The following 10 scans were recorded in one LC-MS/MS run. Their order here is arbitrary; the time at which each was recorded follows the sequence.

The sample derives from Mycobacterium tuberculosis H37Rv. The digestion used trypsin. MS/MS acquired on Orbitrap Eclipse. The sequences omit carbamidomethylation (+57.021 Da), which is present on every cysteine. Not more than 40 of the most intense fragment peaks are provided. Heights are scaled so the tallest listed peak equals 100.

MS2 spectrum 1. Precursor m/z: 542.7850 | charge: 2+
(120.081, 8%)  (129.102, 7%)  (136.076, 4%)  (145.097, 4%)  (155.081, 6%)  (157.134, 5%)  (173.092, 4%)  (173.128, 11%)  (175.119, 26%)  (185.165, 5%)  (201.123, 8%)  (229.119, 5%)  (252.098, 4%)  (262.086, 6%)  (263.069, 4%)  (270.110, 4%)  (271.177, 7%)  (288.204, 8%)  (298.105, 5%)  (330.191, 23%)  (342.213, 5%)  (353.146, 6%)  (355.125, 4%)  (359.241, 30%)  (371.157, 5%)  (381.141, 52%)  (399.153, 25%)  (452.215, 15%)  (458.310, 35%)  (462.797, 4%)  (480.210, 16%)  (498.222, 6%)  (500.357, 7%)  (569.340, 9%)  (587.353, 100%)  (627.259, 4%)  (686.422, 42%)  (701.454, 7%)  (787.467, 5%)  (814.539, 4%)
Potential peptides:
1) [Gln->pyro-Glu]-QDATVEVAIR (very strong, 99%)
Assigned peaks: int AT-CO 145.097, int AT-H2O 155.081, int AT 173.092, int TV-CO 173.128, y1+ 175.119, int TV 201.123, int VE 229.119, a3+ 270.110, y2-NH3+ 271.177, y2+ 288.204, b3+ 298.105, y3-NH3+ 342.213, y3+ 359.241, a4+ 371.157, b4-H2O+ 381.141, b4+ 399.153, y4+ 458.310, b5-H2O+ 480.210, b5+ 498.222, y5-H2O+ 569.340, y5+ 587.353, b6+ 627.259, y6+ 686.422, y7+ 787.467
Elution time: 67.9 minutes

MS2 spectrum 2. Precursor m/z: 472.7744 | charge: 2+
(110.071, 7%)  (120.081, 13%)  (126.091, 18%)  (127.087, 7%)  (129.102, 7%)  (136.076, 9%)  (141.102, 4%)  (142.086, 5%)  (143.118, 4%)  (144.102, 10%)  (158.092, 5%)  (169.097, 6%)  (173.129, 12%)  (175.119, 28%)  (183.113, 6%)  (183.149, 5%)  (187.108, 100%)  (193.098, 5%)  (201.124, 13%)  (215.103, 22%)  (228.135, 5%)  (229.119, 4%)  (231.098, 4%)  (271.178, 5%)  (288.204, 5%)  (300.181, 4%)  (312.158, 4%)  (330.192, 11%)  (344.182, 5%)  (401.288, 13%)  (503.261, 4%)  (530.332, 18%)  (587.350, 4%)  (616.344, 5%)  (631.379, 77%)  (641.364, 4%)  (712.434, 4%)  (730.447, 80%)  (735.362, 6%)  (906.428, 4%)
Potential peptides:
1) DVVTELLR (very strong, 99%)
Assigned peaks: y1-NH3+ 158.092, int VT-CO 173.129, y1+ 175.119, int VT-H2O 183.113, a2+ 187.108, int VT 201.124, b2+ 215.103, int TE 231.098, y2-NH3+ 271.178, y2+ 288.204, int TEL 344.182, y3+ 401.288, y4+ 530.332, y5+ 631.379, y6-H2O+ 712.434, y6+ 730.447
Elution time: 90.6 minutes

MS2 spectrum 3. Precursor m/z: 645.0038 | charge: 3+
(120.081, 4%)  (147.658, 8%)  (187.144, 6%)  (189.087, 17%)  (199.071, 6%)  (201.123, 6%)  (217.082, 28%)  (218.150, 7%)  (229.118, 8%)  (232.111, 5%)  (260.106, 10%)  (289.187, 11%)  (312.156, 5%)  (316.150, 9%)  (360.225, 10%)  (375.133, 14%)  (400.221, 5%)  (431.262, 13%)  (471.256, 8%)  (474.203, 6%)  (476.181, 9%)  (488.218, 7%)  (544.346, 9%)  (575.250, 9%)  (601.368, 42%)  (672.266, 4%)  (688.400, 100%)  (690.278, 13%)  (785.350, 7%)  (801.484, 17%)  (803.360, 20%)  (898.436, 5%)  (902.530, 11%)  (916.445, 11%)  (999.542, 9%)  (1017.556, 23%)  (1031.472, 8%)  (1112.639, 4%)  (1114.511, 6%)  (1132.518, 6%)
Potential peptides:
1) SEVCVDLLDTLSGLAAAAK (very strong, 99%)
Assigned peaks: a2+ 189.087, b2-H2O+ 199.071, y2-NH3+ 201.123, b2+ 217.082, y2+ 218.150, int EV 229.118, int VC-CO 232.111, int VC 260.106, y3+ 289.187, b3+ 316.150, y4+ 360.225, int CVD 375.133, y5+ 431.262, int VCVD 474.203, b4+ 476.181, int EVCV 488.218, y6+ 544.346, b5+ 575.250, y7+ 601.368, b6-H2O+ 672.266, y8+ 688.400, b6+ 690.278, b7-H2O+ 785.350, y9+ 801.484, b7+ 803.360, b8-H2O+ 898.436, y10+ 902.530, b8+ 916.445, y11-H2O+ 999.542, y11+ 1017.556, b9+ 1031.472, y12-H2O+ 1112.639, b10-H2O+ 1114.511, b10+ 1132.518
Elution time: 119.6 minutes

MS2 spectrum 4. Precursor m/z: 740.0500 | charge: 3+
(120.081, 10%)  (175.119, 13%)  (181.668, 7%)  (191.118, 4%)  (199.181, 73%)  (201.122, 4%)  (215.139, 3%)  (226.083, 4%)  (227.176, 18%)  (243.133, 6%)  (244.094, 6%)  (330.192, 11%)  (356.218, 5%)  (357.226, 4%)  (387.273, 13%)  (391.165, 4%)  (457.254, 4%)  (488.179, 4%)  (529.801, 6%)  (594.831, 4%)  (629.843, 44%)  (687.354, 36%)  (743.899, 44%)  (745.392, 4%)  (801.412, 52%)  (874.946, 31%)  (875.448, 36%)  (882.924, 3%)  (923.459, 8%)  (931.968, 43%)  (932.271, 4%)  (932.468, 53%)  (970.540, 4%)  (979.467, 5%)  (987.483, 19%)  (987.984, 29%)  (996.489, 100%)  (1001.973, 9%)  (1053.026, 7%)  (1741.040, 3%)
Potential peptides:
1) LIENFDIDAEAESLRDVIR (very strong, 99%)
Assigned peaks: imm(F) 120.081, y1+ 175.119, a2+ 199.181, int SL 201.122, int IE-CO 215.139, int EN-H2O 226.083, b2+ 227.176, int IE 243.133, int EN 244.094, b3+ 356.218, int SLR 357.226, y3+ 387.273, int ENF 391.165, y9++ 529.801, y11++ 629.843, y12++ 687.354, y13++ 743.899, y14++ 801.412, y15++ 874.946, y15++ iso1 875.448, y16-NH3++ 923.459, y16++ 931.968, y16++ iso1 932.468, y8-NH3+ 970.540, y17-H2O++ 987.483, y17-NH3++ 987.984, y17++ 996.489, y18++ 1053.026
Elution time: 108.4 minutes

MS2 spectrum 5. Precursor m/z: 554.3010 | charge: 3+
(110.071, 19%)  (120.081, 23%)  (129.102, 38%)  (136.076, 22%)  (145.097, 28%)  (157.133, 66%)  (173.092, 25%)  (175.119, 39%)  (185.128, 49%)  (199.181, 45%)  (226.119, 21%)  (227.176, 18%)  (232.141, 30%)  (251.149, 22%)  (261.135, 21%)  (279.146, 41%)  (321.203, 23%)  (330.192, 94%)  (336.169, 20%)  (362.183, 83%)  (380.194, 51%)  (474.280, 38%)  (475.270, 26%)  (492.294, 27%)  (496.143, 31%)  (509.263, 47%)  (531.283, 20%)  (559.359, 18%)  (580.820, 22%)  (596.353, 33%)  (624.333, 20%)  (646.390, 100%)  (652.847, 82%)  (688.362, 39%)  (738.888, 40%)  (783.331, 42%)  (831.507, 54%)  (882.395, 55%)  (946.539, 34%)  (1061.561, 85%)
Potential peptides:
1) LATAGSVDDGKSTLIGR (very strong, 99%)
Assigned peaks: int AT-CO 145.097, a2+ 157.133, int AT 173.092, y1+ 175.119, b2+ 185.128, int LI-CO 199.181, int LI 227.176, y2+ 232.141, y10++ 531.283, y5+ 559.359, y11++ 580.820, y12++ 624.333, y6+ 646.390, y13++ 652.847, y14++ 688.362, y15++ 738.888, y8+ 831.507, y9+ 946.539, y10+ 1061.561
Elution time: 55.2 minutes

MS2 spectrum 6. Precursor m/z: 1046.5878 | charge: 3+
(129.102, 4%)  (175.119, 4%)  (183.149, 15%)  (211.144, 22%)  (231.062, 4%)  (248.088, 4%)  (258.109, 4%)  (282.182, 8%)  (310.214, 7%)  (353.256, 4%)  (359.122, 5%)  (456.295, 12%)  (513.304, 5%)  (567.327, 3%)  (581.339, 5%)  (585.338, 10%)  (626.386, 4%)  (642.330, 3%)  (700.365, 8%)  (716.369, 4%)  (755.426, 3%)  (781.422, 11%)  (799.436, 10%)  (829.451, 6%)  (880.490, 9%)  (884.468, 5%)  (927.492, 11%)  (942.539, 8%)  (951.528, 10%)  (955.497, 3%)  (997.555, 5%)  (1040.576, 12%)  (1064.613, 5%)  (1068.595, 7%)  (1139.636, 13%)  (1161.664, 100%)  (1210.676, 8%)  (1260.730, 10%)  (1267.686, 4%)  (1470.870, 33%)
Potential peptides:
1) LKEAALEELAAQEVTAPLVPLAVSAFLTSR (very strong, 99%)
Assigned peaks: y1+ 175.119, int PL-CO 183.149, int PL 211.144, int QE 258.109, int APL 282.182, int PLV 310.214, b5+ 513.304, y11++ 581.339, b6+ 626.386, b7+ 755.426, y7+ 781.422, y8+ 880.490, b8+ 884.468, y9+ 951.528, b9+ 997.555, precursor-H2O+++ 1040.576, y10+ 1064.613, b10+ 1068.595, b11+ 1139.636, y11+ 1161.664, y12+ 1260.730, b12+ 1267.686, y14+ 1470.870
Elution time: 127.6 minutes

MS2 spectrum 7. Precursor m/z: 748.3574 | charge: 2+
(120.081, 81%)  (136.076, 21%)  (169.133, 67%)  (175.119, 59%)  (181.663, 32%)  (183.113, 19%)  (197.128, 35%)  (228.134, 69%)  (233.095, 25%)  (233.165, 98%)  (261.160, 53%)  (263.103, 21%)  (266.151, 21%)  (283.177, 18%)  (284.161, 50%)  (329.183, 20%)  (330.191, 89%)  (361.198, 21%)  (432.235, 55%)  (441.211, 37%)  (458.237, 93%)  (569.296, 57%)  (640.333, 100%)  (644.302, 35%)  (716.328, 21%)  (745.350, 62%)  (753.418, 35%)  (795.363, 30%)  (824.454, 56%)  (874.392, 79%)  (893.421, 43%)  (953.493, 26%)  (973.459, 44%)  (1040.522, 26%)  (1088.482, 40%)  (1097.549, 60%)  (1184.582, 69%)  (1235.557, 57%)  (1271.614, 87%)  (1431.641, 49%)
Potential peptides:
1) FLFDVETGEPGER (very strong, 99%)
Assigned peaks: imm(F) 120.081, y1+ 175.119, a2+ 233.165, b2+ 261.160, y4-NH3+ 441.211, y4+ 458.237, y6+ 644.302, y7+ 745.350, y8+ 874.392, y9+ 973.459, y10+ 1088.482, y11+ 1235.557
Apparently also in the isolation window: AGVMTPVSACSSGSEAIAHAWR, 3+, precursor 749.02. Ions: b3+ 228.134, y2+ 361.198, y3+ 432.235, y4+ 569.296, y5+ 640.333, y6+ 753.418, y7+ 824.454, y8+ 953.493, y9+ 1040.522, y10+ 1097.549, y11+ 1184.582, y12+ 1271.614, y13+ 1431.641
Elution time: 91.9 minutes

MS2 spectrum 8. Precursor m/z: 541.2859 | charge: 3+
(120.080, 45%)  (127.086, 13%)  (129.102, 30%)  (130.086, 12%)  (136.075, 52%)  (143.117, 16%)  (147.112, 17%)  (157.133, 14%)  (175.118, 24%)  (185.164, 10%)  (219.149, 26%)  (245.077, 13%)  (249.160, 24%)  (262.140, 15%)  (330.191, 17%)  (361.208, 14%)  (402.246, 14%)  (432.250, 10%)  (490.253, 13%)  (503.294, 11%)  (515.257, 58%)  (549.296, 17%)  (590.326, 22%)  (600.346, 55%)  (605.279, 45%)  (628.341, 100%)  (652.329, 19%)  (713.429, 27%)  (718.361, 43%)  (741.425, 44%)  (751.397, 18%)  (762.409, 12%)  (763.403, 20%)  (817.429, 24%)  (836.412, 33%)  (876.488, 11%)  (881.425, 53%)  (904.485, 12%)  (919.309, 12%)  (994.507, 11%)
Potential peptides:
1) RAETGIIYIDEVDK (very strong, 99%)
Assigned peaks: y1-H2O+ 129.102, y1-NH3+ 130.086, imm(Y) 136.075, y1+ 147.112, int DE 245.077, y2+ 262.140, y3+ 361.208, y4+ 490.253, b5+ 515.257, a6+ 600.346, y5+ 605.279, b6+ 628.341, a7+ 713.429, y6+ 718.361, b7+ 741.425, a8+ 876.488, y7+ 881.425, b8+ 904.485, y8+ 994.507
Elution time: 76.1 minutes

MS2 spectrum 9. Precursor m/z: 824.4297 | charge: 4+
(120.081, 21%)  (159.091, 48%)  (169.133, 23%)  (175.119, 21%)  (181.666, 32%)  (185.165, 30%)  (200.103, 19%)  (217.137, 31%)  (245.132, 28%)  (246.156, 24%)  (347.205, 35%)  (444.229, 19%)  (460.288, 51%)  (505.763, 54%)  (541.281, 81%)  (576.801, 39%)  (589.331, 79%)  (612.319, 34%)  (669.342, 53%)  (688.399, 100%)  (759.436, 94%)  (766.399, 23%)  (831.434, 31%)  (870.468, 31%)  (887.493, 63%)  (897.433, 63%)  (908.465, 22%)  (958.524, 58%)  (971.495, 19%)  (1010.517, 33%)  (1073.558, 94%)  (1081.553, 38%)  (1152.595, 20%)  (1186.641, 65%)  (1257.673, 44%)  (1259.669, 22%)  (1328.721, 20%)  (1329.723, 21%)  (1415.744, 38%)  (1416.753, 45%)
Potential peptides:
1) LMAGAGPAPMLAAAAGWQTLSAALDAQAVELTAR (very strong, 99%)
Assigned peaks: imm(W) 159.091, y1+ 175.119, int AQ 200.103, a2+ 217.137, b2+ 245.132, y2+ 246.156, y3+ 347.205, b5+ 444.229, y4+ 460.288, y5+ 589.331, b8+ 669.342, y6+ 688.399, y7+ 759.436, b9+ 766.399, y8-NH3+ 870.468, y8+ 887.493, b10+ 897.433, y9+ 958.524, b11+ 1010.517, y10+ 1073.558, b12+ 1081.553, b13+ 1152.595, y11+ 1186.641, y12+ 1257.673, y13+ 1328.721, y13+ iso1 1329.723, y14+ 1415.744, y14+ iso1 1416.753
Elution time: 129.3 minutes

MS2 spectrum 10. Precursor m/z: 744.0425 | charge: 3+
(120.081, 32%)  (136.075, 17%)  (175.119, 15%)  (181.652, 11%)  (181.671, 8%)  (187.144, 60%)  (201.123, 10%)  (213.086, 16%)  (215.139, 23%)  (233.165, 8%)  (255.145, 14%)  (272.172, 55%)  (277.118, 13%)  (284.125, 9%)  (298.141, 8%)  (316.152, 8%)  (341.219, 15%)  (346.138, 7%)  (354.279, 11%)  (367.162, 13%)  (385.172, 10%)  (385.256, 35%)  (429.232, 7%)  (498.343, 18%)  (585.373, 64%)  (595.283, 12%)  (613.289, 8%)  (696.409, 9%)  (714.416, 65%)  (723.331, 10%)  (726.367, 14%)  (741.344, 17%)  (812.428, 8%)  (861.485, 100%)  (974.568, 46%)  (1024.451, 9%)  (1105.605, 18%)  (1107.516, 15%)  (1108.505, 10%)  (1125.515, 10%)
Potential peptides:
1) TLYSFEPDATMLFESLLPR (very strong, 99%)
Assigned peaks: imm(F) 120.081, imm(Y) 136.075, y1+ 175.119, a2+ 187.144, int SL 201.123, int PD 213.086, b2+ 215.139, y2-NH3+ 255.145, y2+ 272.172, int FE 277.118, int PDA 284.125, int PDAT 385.172, y3+ 385.256, y4+ 498.343, y5+ 585.373, y6-H2O+ 696.409, y6+ 714.416, b6-H2O+ 723.331, b6+ 741.344, y7+ 861.485, y8+ 974.568, b9+ 1024.451, y9+ 1105.605, b10+ 1125.515
Elution time: 127.8 minutes